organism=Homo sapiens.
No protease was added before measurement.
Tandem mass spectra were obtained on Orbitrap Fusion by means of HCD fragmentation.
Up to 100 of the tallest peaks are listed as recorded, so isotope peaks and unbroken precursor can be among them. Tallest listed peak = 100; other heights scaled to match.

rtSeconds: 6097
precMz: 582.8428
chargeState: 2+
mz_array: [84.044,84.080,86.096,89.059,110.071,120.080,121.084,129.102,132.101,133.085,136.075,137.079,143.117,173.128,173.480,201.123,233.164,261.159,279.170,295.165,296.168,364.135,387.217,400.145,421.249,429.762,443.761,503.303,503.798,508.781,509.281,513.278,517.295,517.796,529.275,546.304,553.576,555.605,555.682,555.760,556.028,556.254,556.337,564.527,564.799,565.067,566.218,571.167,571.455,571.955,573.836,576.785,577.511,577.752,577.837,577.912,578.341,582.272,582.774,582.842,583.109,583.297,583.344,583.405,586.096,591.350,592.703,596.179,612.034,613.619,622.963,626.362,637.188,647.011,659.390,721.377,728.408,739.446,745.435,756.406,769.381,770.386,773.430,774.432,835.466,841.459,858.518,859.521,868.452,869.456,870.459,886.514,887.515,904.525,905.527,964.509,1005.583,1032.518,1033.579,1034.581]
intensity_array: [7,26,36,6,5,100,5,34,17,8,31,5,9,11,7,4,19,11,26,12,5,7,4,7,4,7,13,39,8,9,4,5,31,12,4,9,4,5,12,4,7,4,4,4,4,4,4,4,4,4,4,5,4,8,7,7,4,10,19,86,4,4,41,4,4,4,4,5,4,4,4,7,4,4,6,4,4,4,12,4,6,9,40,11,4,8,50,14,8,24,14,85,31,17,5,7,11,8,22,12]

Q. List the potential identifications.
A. FLERLNLFL [high, 99%]

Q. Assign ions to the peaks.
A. immonium E-H2O 84.044, immonium L/I 86.096, immonium F 120.080, immonium F isotope 121.084, y1 132.101, a2 233.164, b2 261.159, y2 279.170, b6 2+ 387.217, b7 2+ 443.761, b8-NH3 2+ 508.781, b8-NH3 2+ isotope 509.281, internal ERLN 513.278, b8 2+ 517.295, b8 2+ isotope 517.796, b4-NH3 529.275, b4 546.304, precursor-H2O 2+ 573.836, precursor 2+ 582.842, precursor 2+ isotope 583.344, b5 659.390, a6 745.435, b6-NH3 756.406, b6 773.430, b6 isotope 774.432, a7 858.518, a7 isotope 859.521, b7 886.514, b7 isotope 887.515, y7 904.525, y7 isotope 905.527, a8 1005.583, b8 1033.579, b8 isotope 1034.581

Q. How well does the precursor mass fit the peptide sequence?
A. theoretical_mz=582.8424; error=+0.7 ppm.

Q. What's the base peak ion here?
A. It is immonium F at m/z 120.080: the immonium ion of phenylalanine.